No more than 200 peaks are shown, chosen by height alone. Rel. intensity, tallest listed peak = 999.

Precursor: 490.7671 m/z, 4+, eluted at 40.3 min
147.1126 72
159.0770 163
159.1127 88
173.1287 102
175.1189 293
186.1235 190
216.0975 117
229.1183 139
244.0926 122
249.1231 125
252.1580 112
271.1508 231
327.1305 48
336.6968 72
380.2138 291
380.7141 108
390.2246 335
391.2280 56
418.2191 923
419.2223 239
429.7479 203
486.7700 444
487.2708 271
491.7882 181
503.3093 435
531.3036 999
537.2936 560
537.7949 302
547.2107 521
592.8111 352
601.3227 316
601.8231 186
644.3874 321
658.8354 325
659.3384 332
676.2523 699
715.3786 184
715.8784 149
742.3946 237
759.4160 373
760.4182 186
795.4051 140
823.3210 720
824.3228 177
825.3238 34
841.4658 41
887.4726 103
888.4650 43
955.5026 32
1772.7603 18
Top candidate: RNFILDQTNVSAAAQRR
Assignment confidence: confident, 99%
Modifications: none | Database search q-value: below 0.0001 | Precursor neutral mass: 1959.039 Da | Order not fixed by the main ion series: R1-N2, A12-R16
Peak identities:
ion	m/z
y1	175.12
y6²⁺	336.70
y8²⁺	429.75
y9²⁺	486.77
y10²⁺	537.29
y12²⁺	658.84
y13²⁺	715.38
b2	271.15
b3	418.22
b4	531.30
b5	644.39
b6	759.42
b6²⁺	380.21
b7	887.47
b10²⁺	601.32
y8-NH3	841.47
y9-NH3	955.50
b6-NH3	742.39
b10-NH3²⁺	592.81
a3	390.22
a4	503.31
int SA	159.08
int TN	216.10
int LD	229.12
int DQ	244.09
b6²⁺ isotope	380.71
a3 isotope	391.23
b3 isotope	419.22
y9²⁺ isotope	487.27
y10²⁺ isotope	537.79
b10²⁺ isotope	601.82
y12²⁺ isotope	659.34
y13²⁺ isotope	715.88
b6 isotope	760.42

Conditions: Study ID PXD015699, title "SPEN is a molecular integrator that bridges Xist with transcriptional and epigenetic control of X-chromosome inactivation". Material from Mus musculus was analysed. Experimental condition: material: nuclear extract; extract: GFP-trap immunoprecipitate. Protease used: trypsin. The instrument in this experiment was Q Exactive HF-X; ions were fragmented by HCD.